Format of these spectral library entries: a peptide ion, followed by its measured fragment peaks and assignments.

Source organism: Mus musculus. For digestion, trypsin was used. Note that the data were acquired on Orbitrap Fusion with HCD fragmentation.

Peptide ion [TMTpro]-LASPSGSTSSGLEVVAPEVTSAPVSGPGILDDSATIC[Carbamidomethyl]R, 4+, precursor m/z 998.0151
138.055 Th / 15
143.118 Th / 9
155.082 Th / 11 [internal GP]
168.066 Th / 9
169.134 Th / 16 [internal PV-CO]
171.077 Th / 10
173.500 Th / 100
175.119 Th / 11 [y1]
197.129 Th / 11 [internal PV]
199.108 Th / 17 [internal PE-CO]
201.123 Th / 8 [internal VT]
204.087 Th / 8
224.104 Th / 8
227.103 Th / 59 [internal PE]
229.119 Th / 8 [internal EV]
230.171 Th / 9
243.134 Th / 12 [internal LE]
244.129 Th / 8 [internal VSG]
258.145 Th / 9 [internal SGL]
284.161 Th / 11 [internal PVS]
298.141 Th / 13 [internal APE]
298.176 Th / 9
305.218 Th / 8
326.172 Th / 41 [internal PEV]
335.151 Th / 21 [y2]
366.140 Th / 8
380.732 Th / 7
387.191 Th / 8 [internal SGLE]
390.307 Th / 8 [a1]
397.209 Th / 10 [internal VAPE]
400.237 Th / 22
403.714 Th / 7
409.210 Th / 18
418.300 Th / 48 [b1]
427.220 Th / 19 [internal PEVT]
443.754 Th / 11
451.323 Th / 17
452.758 Th / 19
476.951 Th / 9
476.991 Th / 14
485.272 Th / 22
489.338 Th / 28 [b2]
494.278 Th / 37
528.787 Th / 14
537.794 Th / 55
546.797 Th / 16
548.374 Th / 16 [a3]
549.273 Th / 12
557.295 Th / 8
558.358 Th / 13 [b3-H2O]
563.297 Th / 16
567.279 Th / 19
572.305 Th / 16
575.371 Th / 9
576.370 Th / 87 [b3]
585.291 Th / 13 [internal PEVTSA]
591.809 Th / 25
600.814 Th / 28
609.820 Th / 43
638.318 Th / 8
656.327 Th / 11
659.329 Th / 18 [y12²⁺]
660.347 Th / 7
675.193 Th / 7
675.367 Th / 10
675.870 Th / 11
707.353 Th / 45 [y6]
721.877 Th / 22
730.879 Th / 10
739.893 Th / 12
760.455 Th / 29 [b5]
771.408 Th / 8
775.430 Th / 9
780.418 Th / 10
789.420 Th / 9
817.476 Th / 29 [b6]
822.380 Th / 40 [y7]
829.419 Th / 14 [y16²⁺]
886.492 Th / 8 [b7-H2O]
904.510 Th / 40 [b7]
937.408 Th / 40 [y8]
977.583 Th / 8
987.545 Th / 13 [b8-H2O]
1005.557 Th / 34 [b8]
1050.490 Th / 71 [y9]
1092.586 Th / 19 [b9]
1093.603 Th / 7
1163.582 Th / 14 [y10]
1179.623 Th / 12 [b10]
1218.632 Th / 9 [b11-H2O]
1220.595 Th / 9 [y11]
1236.642 Th / 28 [b11]
1317.650 Th / 43 [y12]
1349.717 Th / 10 [b12]
1374.670 Th / 36 [y13]
1461.701 Th / 33 [y14]
1478.775 Th / 13 [b13]
1657.824 Th / 73 [y16]
1676.907 Th / 11 [b15]
1975.969 Th / 8
Est. probability: 99%